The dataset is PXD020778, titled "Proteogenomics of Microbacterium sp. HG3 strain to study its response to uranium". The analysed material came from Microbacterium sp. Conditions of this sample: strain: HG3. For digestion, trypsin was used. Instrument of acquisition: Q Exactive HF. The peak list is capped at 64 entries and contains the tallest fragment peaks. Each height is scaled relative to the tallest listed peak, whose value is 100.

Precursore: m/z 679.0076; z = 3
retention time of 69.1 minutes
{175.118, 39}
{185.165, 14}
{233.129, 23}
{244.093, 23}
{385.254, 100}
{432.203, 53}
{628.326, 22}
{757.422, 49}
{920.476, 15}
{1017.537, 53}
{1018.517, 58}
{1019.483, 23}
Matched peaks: {"y1": 175.118, "int QD": 244.093, "y3": 385.254, "b3": 432.203, "b5": 628.326, "y7": 757.422, "y8": 920.476, "y9": 1017.537}
Matches:
#1 RM(+15.99)QPVFQDPYGSLDPLR, strong
Monoisotopic mass: 2033.9993 Da | Error: +0.8 ppm | Intensity explained: 75% | Bonds covered: 7 of 16 | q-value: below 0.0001 | Measured neutral mass: 2034.001 Da | Residues whose order the peaks leave open: R1-Q3, P4-V5, F6-D8, G11-D14, P15-L16